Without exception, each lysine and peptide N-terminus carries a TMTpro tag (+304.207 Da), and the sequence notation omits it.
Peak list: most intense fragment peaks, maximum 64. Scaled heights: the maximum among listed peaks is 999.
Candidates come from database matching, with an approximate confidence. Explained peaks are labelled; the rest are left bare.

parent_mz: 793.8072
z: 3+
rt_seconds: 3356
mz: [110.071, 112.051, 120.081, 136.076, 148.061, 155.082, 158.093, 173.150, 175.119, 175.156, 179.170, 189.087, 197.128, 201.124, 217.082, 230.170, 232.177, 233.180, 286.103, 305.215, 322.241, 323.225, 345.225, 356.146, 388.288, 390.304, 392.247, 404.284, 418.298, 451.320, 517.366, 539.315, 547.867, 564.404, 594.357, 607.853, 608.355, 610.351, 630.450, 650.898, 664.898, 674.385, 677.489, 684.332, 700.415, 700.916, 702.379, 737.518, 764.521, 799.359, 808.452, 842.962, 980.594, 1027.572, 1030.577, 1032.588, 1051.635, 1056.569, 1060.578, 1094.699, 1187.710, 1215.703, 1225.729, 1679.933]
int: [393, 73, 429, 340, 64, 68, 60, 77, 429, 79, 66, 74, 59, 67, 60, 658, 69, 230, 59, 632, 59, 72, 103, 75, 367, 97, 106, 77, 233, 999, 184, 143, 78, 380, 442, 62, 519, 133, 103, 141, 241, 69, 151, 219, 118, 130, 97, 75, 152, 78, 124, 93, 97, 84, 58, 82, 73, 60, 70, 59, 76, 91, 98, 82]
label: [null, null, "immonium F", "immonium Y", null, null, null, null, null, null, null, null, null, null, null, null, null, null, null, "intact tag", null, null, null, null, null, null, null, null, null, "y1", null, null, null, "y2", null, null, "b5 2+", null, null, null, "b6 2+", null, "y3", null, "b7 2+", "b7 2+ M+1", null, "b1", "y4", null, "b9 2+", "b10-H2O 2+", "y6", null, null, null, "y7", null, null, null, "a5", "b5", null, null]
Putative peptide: KYD(-h2o)AFLASESLIK (85%); or something else (15%)
Calculated mass: 2378.4031 Da
Error: -1.4 ppm
Intensity explained: 44%
Bonds covered: 8 of 12
Protein's organism: Homo sapiens
Precursor neutral mass: 2378.400 Da
Order taken from the database: Y2-F5, S8-E9

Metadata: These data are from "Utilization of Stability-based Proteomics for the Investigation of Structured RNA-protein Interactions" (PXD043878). The sample comes from Homo sapiens. Sample conditions: strain: LNCaP; material: nuclear lysate. Digested with trypsin. Fragmentation was carried out by HCD, with Orbitrap Exploris 480 as the instrument.